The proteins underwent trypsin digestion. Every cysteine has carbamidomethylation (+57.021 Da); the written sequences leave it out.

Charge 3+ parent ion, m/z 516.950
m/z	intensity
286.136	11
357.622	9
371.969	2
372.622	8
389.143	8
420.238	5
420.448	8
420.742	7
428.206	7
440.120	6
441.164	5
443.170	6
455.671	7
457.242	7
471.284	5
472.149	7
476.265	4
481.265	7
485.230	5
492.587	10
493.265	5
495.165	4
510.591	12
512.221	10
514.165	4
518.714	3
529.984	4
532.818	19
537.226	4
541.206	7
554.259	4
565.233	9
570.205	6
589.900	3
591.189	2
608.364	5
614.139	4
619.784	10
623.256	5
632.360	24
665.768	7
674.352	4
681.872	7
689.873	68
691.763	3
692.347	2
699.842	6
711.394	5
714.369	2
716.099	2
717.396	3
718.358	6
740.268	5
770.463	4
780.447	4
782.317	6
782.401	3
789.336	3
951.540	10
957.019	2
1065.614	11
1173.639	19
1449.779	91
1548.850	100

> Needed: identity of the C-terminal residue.
That is arginine (R).

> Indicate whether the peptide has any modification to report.
No, nothing to report.

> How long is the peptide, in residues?
Residue count: 14.

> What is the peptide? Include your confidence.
{"VADAQIITEHPAKR": "near certain, 99%"}

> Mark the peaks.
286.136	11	b3
357.622	9	none
371.969	2	none
372.622	8	none
389.143	8	none
420.238	5	none
420.448	8	none
420.742	7	none
428.206	7	none
440.120	6	none
441.164	5	none
443.170	6	none
455.671	7	none
457.242	7	a5
471.284	5	none
472.149	7	none
476.265	4	y8++
481.265	7	none
485.230	5	b5
492.587	10	none
493.265	5	none
495.165	4	none
510.591	12	none
512.221	10	none
514.165	4	none
518.714	3	none
529.984	4	none
532.818	19	y9++
537.226	4	none
541.206	7	none
554.259	4	none
565.233	9	none
570.205	6	none
589.900	3	none
591.189	2	none
608.364	5	y5
614.139	4	none
619.784	10	none
623.256	5	none
632.360	24	y11++
665.768	7	none
674.352	4	none
681.872	7	none
689.873	68	y12++
691.763	3	none
692.347	2	none
699.842	6	none
711.394	5	b7
714.369	2	none
716.099	2	none
717.396	3	none
718.358	6	none
740.268	5	none
770.463	4	none
780.447	4	none
782.317	6	none
782.401	3	none
789.336	3	none
951.540	10	y8
957.019	2	none
1065.614	11	none
1173.639	19	none
1449.779	91	y13
1548.850	100	prec

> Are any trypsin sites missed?
1, after K13.

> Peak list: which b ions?
b3, b5 and b7.

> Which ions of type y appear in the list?
y5, y8, y9, y11, y12 and y13.